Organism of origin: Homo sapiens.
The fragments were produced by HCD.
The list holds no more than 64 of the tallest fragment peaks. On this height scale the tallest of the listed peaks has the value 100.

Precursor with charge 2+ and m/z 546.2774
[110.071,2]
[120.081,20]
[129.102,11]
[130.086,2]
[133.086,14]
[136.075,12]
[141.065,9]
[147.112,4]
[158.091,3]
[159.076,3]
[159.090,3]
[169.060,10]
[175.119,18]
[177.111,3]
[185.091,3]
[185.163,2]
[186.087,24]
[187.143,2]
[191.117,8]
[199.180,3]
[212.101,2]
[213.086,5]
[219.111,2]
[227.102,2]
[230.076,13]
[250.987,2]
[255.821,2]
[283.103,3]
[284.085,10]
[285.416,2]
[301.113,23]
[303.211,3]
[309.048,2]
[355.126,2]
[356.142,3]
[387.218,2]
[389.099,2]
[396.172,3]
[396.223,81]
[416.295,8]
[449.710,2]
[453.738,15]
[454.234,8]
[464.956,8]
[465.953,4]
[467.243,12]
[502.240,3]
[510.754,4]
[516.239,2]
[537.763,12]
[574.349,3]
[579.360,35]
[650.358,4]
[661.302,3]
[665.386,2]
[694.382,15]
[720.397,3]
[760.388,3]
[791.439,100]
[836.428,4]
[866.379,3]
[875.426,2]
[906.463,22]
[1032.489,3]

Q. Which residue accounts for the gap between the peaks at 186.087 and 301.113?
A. It works out to 115.026, which fits aspartate (D) (residue mass 115.027).

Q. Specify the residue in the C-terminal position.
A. It is arginine (R).

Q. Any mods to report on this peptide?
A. None to report.

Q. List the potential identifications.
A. ANDPDYLKR
Confidence: 0.99

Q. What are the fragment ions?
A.
m/z 791.439: y6
m/z 396.223: y6 2+
m/z 579.360: y4
m/z 186.087: b2
m/z 301.113: b3
m/z 906.463: y7
m/z 175.119: y1
m/z 694.382: y5
m/z 453.738: y7 2+
m/z 230.076: int. ND
m/z 537.763: prec-NH3 2+
m/z 136.075: Imm-Y
m/z 284.085: b3-NH3
m/z 169.060: b2-NH3
m/z 416.295: y3
m/z 213.086: int. DP
m/z 510.754: y8 2+
m/z 303.211: y2
m/z 283.103: b3-H2O
m/z 185.091: int. DP-CO
m/z 502.240: y8-NH3 2+
m/z 158.091: a2
m/z 387.218: y6-H2O 2+

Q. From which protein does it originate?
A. RING finger and SPRY domain-containing protein 1 (RSPRY1, Q96DX4), residues 279 to 287.

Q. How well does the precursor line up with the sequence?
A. Expected m/z 546.2776; deviation -0.4 ppm.

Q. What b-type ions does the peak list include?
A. b2 and b3.